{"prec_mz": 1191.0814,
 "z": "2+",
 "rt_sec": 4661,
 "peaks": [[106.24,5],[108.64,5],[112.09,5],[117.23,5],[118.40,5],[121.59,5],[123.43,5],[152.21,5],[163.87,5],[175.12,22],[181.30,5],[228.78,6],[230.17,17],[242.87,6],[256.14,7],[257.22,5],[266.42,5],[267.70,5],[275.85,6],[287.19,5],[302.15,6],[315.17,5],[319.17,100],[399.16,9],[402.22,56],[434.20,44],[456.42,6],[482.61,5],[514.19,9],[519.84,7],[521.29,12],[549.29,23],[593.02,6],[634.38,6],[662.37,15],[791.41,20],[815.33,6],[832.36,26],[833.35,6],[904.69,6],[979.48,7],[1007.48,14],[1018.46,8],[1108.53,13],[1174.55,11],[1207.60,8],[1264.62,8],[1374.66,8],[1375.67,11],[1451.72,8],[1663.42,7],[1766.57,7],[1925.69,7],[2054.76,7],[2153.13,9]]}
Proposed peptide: (+229.16)-GDFLESETVGVSVPWDDGSR, 0.99
Monoisotopic mass: 2380.1386 Da
Mass error: +4.1 ppm
Cleavages seen: 14 of 19
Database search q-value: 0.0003
Organism: Oryctolagus cuniculus
Measured neutral mass: 2380.148 Da
Explained peaks: {"y3": 319.17, "b2": 402.22, "y4": 434.20, "y7": 832.36, "b3": 549.29, "y1": 175.12, "b5": 791.41, "whole tag": 230.17, "b4": 662.37, "b7": 1007.48, "b8": 1108.53, "a3": 521.29, "y11": 1174.55, "y13 13C": 1375.67, "internal-PWDD": 514.19, "internal-PWD": 399.16, "b9": 1207.60, "y13": 1374.66, "y9": 1018.46, "b10": 1264.62, "y3-NH3": 302.15, "y7-NH3": 815.33, "a4": 634.38, "Imm-R-NH3": 112.09, "b1": 287.19}

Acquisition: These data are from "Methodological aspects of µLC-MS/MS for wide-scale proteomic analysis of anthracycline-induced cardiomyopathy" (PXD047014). The sample was taken from Oryctolagus cuniculus. Proteins were proteolysed with trypsin. Instrument: Q Exactive; fragmentation: HCD.